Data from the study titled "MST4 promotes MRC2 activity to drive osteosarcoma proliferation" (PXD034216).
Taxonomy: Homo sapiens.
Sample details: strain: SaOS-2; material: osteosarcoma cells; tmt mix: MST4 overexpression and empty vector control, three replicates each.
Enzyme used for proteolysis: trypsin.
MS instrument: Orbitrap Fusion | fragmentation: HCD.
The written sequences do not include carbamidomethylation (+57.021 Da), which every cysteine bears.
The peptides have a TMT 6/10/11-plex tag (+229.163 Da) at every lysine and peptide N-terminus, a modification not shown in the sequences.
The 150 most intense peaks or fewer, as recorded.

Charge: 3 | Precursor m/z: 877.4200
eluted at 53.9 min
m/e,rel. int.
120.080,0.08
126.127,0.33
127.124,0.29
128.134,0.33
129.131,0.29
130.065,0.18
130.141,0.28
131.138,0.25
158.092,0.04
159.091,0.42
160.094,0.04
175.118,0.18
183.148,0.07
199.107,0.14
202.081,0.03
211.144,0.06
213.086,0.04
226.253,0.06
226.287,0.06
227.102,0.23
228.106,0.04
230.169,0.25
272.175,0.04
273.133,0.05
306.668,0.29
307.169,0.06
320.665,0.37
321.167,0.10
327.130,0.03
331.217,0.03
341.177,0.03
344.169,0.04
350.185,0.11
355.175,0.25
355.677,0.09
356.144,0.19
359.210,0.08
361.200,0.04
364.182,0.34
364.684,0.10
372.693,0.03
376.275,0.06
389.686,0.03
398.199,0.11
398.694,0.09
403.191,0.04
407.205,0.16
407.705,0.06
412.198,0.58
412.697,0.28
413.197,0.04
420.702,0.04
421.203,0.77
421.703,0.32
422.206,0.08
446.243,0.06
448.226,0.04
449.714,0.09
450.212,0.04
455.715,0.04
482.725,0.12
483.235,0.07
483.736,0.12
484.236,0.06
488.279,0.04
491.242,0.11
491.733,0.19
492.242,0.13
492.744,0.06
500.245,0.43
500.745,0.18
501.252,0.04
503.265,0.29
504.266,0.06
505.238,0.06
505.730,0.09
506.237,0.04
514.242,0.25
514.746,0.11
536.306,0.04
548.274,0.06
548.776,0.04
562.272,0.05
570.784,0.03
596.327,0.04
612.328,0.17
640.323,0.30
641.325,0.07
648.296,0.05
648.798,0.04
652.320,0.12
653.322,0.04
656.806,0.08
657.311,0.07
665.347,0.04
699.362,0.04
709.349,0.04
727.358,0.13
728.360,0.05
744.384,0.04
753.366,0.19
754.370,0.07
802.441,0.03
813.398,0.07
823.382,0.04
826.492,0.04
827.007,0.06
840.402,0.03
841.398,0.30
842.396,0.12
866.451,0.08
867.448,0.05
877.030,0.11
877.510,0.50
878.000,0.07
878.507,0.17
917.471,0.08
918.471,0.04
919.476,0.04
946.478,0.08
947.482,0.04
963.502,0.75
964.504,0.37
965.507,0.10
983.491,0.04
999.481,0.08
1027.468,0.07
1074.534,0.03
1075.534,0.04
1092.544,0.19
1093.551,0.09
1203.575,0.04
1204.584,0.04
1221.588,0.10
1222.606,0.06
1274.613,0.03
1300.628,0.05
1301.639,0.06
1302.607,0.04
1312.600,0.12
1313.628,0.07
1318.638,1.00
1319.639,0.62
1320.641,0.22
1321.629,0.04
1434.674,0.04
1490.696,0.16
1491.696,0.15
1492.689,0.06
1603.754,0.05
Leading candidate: ESGHSNWLGDPEEPLTGFSWR
Confidence: 0.99
Molecular formula: C115[13C]4H169N30[15N]O37 | Monoisotopic mass: 2629.2400 Da | Precursor mass error: -0.7 ppm | Backbone bonds with an ion: 18 of 20 | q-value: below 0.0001 | Organism: Homo sapiens | Precursor neutral mass: 2629.238 Da | Stretches of unproven order: G9-D10, G17-F18
Peak annotations:
imm(F)	120.080
reporter	126.127
reporter	127.124
reporter	128.134
reporter	129.131
reporter	130.141
reporter	131.138
y1-NH3	158.092
imm(W)	159.091
imm(W) isotope	160.094
y1	175.118
int. PL-CO	183.148
int. PE-CO	199.107
int. SN	202.081
int. PL	211.144
int. DP	213.086
int. PE	227.102
int. PE isotope	228.106
intact tag	230.169
b4^2+	320.665
b4^2+ isotope	321.167
a1	331.217
y2-NH3	344.169
b5-H2O^2+	355.175
b5-H2O^2+ isotope	355.677
int. PEE	356.144
b1	359.210
y2	361.200
b5^2+	364.182
b5^2+ isotope	364.684
b6-H2O^2+	412.198
b6-H2O^2+ isotope	412.697
b6-H2O^2+ 2nd isotope	413.197
b6^2+	421.203
b6^2+ isotope	421.703
b6^2+ 2nd isotope	422.206
b2	446.243
y3	448.226
b3	503.265
b3 isotope	504.266
b7-H2O^2+	505.238
b7-NH3^2+	505.730
b7^2+	514.242
b7^2+ isotope	514.746
b8-NH3^2+	562.272
b8^2+	570.784
a4	612.328
b4	640.323
b4 isotope	641.325
b10-NH3^2+	648.296
b10-NH3^2+ isotope	648.798
y5	652.320
y5 isotope	653.322
b10^2+	656.806
b10^2+ isotope	657.311
a5	699.362
b5-H2O	709.349
b5	727.358
b5 isotope	728.360
y6	753.366
y6 isotope	754.370
a6	813.398
b6-H2O	823.382
b6	841.398
b6 isotope	842.396
y7	866.451
y7 isotope	867.448
y8-NH3	946.478
y8-NH3 isotope	947.482
y8	963.502
y8 isotope	964.504
y8 2nd isotope	965.507
a7	999.481
b7	1027.468
y9-H2O	1074.534
y9-H2O isotope	1075.534
y9	1092.544
y9 isotope	1093.551
y10-H2O	1203.575
y10-H2O isotope	1204.584
y10	1221.588
y11-H2O	1300.628
y11-H2O isotope	1301.639
b10	1312.600
y11	1318.638
y11 isotope	1319.639
y11 2nd isotope	1320.641
y13	1490.696
y13 isotope	1491.696
y13 2nd isotope	1492.689